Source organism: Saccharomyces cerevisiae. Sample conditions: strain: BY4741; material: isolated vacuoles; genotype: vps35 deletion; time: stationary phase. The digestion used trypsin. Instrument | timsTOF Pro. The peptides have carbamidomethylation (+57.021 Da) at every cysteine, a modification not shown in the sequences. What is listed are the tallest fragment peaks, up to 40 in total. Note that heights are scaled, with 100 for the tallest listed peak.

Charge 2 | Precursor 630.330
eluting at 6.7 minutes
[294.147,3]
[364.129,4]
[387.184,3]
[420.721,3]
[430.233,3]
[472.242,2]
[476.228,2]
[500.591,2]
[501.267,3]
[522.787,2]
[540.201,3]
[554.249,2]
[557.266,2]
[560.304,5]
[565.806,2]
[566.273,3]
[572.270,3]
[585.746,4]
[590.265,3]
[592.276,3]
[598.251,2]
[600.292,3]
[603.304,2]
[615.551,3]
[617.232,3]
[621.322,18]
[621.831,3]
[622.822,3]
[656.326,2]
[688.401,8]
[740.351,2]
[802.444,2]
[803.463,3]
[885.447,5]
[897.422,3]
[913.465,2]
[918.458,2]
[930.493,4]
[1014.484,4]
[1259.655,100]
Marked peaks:
m/z 554.25: b5-H2O
m/z 560.30: y5
m/z 565.81: y10^2+
m/z 572.27: b5
m/z 621.32: precursor-H2O^2+
m/z 621.83: precursor-NH3^2+
m/z 688.40: y6
m/z 740.35: b7-NH3
m/z 802.44: y7
m/z 885.45: b8
m/z 913.47: y8-NH3
m/z 930.49: y8
m/z 1014.48: b9
m/z 1259.66: precursor
Assignment: ESLQNKGQEVK 0.99
Formula: C52H90N16O20